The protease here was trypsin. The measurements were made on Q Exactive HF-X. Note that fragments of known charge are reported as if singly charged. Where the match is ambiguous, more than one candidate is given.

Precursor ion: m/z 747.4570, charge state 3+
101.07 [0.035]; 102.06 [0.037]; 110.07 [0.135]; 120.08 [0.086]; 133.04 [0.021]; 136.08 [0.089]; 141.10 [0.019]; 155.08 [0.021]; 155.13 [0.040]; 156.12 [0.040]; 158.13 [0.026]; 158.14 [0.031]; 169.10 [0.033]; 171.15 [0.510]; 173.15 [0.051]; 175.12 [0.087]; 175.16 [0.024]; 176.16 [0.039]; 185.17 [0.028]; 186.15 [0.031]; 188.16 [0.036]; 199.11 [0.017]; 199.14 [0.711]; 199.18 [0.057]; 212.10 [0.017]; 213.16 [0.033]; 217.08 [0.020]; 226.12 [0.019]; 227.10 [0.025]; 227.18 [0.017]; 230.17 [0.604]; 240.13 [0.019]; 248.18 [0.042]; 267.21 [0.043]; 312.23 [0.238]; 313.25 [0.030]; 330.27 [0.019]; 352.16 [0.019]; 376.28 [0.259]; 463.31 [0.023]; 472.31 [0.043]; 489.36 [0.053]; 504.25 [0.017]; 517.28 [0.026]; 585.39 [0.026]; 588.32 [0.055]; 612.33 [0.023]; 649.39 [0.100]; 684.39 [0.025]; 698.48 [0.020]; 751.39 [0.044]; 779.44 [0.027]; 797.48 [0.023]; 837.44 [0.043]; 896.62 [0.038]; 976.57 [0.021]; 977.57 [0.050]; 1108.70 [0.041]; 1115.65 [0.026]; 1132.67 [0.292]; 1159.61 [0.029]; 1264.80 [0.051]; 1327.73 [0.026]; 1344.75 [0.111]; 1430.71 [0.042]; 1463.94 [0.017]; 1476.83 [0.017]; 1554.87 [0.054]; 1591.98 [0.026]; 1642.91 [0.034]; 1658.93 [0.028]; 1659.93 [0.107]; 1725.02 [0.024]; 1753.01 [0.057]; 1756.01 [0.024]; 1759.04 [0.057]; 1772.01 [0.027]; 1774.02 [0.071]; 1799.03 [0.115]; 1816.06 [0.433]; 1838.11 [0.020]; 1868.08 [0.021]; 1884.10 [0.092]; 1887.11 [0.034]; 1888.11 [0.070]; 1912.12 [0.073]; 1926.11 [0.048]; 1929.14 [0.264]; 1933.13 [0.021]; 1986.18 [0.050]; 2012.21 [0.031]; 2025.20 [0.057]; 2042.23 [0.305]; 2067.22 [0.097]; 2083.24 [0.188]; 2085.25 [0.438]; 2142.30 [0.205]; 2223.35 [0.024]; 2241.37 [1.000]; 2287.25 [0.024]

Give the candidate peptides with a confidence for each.
VVLIGGK(tmt)PDRVVEC(cam)IK(tmt) [99%]

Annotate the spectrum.
y1 = 376.28 | y2 = 489.36 | y3 = 649.39 | y6 = 976.57 | y7 = 1132.67 | y9 = 1344.75 | y11 = 1759.04 | y12 = 1816.06 | y13 = 1929.14 | y14 = 2042.23 | b2 = 199.14 | b3 = 312.23 | b7 = 896.62 | b9 = 1108.70 | b10 = 1264.80 | b13 = 1591.98 | y7-NH3 = 1115.65 | y9-NH3 = 1327.73 | y12-NH3 = 1799.03 | y13-NH3 = 1912.12 | y14-NH3 = 2025.20 | a2 = 171.15 | internal VL-CO = 185.17 | internal LI-CO = 199.18 | internal VL = 213.16 | internal LI = 227.18 | internal GGK(tmt) = 472.31 | internal IGGK(tmt) = 585.39 | imm(E) = 102.06 | imm(C(cam)) = 133.04 | whole tag = 230.17

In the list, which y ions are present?
y1, y2, y3, y6, y7, y9, y11, y12, y13 and y14.